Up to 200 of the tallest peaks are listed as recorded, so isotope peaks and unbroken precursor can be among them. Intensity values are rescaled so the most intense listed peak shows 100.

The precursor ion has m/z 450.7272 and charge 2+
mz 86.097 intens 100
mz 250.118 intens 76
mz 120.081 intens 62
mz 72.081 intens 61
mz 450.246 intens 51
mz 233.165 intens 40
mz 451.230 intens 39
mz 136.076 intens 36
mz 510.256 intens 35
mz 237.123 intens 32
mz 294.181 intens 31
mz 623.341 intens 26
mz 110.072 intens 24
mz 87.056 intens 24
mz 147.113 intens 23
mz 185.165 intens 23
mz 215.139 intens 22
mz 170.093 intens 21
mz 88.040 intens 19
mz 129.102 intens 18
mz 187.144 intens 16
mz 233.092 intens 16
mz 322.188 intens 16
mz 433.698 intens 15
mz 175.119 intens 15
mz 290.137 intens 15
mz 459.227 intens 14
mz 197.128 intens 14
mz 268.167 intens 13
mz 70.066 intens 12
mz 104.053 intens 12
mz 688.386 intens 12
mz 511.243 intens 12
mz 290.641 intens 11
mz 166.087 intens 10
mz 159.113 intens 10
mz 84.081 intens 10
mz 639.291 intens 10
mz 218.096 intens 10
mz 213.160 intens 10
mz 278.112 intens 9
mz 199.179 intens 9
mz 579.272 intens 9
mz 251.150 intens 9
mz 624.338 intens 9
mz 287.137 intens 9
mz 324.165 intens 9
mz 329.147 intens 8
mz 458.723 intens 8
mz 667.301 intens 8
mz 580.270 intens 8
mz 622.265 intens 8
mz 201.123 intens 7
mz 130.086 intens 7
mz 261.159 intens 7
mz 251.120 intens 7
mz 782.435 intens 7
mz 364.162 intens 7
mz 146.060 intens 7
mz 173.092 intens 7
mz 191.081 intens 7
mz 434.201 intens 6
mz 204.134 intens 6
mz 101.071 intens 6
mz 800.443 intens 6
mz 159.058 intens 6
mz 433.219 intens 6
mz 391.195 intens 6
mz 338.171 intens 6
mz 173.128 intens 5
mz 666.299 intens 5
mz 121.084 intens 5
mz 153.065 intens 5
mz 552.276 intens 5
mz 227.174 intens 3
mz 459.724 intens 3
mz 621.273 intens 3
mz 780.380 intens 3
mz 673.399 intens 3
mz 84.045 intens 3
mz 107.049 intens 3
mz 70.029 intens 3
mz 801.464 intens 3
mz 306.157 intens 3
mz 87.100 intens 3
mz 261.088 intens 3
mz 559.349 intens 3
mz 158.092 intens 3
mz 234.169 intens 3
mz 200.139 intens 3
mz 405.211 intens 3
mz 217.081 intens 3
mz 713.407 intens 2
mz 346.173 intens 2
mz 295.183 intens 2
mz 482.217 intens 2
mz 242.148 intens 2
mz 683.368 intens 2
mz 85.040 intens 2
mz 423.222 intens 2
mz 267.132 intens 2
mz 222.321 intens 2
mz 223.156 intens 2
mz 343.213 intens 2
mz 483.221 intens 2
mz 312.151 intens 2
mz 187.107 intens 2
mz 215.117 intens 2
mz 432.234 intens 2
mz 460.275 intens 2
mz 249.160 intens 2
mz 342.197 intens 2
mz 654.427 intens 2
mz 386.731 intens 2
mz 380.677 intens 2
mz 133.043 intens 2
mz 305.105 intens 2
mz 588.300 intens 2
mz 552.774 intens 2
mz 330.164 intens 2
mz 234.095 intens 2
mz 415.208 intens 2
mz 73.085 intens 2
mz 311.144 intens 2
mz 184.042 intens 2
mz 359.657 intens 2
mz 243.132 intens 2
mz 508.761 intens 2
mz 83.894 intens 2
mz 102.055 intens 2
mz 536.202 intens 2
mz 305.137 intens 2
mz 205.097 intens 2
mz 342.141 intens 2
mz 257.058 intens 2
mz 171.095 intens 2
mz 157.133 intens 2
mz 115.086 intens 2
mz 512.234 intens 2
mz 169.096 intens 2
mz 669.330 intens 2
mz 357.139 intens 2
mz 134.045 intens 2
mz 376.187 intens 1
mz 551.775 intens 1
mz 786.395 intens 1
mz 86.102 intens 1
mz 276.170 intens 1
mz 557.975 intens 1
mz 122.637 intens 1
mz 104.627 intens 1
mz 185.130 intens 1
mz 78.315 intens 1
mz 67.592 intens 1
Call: NYLSEFK
Probability correct: 98%
Monoisotopic mass: 899.4389 Da
Cleavages seen: 6 of 6
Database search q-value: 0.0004
Source protein: Moesin/ezrin/radixin homolog 1 (PSYICH_LOCUS12471, A0A9P0D1A4)
Residues: 168-174
Protein's organism: Psylliodes chrysocephalus
Observed mass: 899.440 Da
Peak assignments: 147.113 = y1+; 294.181 = y2+; 423.222 = y3+; 510.256 = y4+; 623.341 = y5+; 786.395 = y6+; 278.112 = b2+; 391.195 = b3+; 129.102 = y1-H2O+; 130.086 = y1-NH3+; 276.170 = y2-H2O+; 405.211 = y3-H2O+; 261.088 = b2-NH3+; 87.056 = a1+; 250.118 = a2+; 330.164 = internal-LSE; 84.045 = imm. E-H2O; 84.081 = imm. K-NH3; 86.097 = imm. L/I; 102.055 = imm. E; 120.081 = imm. F; 136.076 = imm. Y; 87.100 = imm. L/I M+1; 121.084 = imm. F M+1; 251.120 = a2+ M+1; 295.183 = y2+ M+1

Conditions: The specimen is from Psylliodes chrysocephalus. The sample: material: whole body, adult females (pool of 4). Protease: trypsin. Fragmentation by HCD; spectra measured on Q Exactive.